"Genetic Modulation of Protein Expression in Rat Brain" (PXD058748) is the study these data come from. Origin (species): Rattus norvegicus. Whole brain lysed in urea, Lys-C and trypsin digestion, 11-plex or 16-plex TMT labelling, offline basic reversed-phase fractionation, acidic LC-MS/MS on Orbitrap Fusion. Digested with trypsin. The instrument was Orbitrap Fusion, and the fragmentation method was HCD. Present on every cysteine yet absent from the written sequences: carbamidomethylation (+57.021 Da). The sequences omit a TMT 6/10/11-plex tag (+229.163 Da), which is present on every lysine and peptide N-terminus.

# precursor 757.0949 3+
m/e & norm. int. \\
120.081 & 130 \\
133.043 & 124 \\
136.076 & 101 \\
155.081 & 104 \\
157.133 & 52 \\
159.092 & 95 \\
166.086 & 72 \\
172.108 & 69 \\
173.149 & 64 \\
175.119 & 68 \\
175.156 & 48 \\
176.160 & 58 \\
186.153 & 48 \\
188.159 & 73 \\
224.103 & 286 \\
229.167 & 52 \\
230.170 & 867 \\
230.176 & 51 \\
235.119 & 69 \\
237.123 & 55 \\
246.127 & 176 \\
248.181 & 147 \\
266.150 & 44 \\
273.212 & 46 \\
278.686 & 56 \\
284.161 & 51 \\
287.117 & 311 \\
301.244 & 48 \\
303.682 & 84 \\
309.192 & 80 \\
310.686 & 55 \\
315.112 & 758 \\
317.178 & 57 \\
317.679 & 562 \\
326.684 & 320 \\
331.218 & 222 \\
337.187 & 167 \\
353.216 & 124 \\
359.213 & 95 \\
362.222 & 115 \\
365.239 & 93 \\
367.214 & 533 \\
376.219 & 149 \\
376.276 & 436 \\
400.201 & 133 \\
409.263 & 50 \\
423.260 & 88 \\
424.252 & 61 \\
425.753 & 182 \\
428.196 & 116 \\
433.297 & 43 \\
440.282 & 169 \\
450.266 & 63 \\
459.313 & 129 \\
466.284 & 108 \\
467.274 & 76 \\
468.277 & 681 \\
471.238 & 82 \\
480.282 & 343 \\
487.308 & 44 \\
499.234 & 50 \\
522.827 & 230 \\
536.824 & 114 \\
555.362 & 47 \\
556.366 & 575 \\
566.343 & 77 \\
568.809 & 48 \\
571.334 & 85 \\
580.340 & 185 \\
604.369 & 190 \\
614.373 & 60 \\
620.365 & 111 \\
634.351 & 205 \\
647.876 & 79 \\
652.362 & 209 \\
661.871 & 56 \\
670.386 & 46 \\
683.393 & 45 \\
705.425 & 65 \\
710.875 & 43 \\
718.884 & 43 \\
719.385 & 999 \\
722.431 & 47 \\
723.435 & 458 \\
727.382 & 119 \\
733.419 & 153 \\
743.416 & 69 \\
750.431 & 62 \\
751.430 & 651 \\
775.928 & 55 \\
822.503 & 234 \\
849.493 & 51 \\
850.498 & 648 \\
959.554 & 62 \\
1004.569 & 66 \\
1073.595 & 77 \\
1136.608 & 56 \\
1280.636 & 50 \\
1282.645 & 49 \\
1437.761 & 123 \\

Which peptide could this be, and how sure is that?
1) EKENLSYDLVPM(ox)K	99%

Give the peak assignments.
136.076 [immonium Y], 230.170 [intact tag], 278.686 [y3-CH4SO++], 310.686 [y3++], 331.218 [a1], 359.213 [b1], 376.276 [y1], 423.260 [b3++], 459.313 [y2-CH4SO], 480.282 [b4++], 536.824 [b5++], 556.366 [y3-CH4SO], 571.334 [b6-H2O++], 580.340 [b6++], 620.365 [y3], 661.871 [b7++], 710.875 [b8-NH3++], 719.385 [b8++], 775.928 [b9++], 959.554 [b4], 1437.761 [b8]

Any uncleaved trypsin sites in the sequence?
1, namely after K2.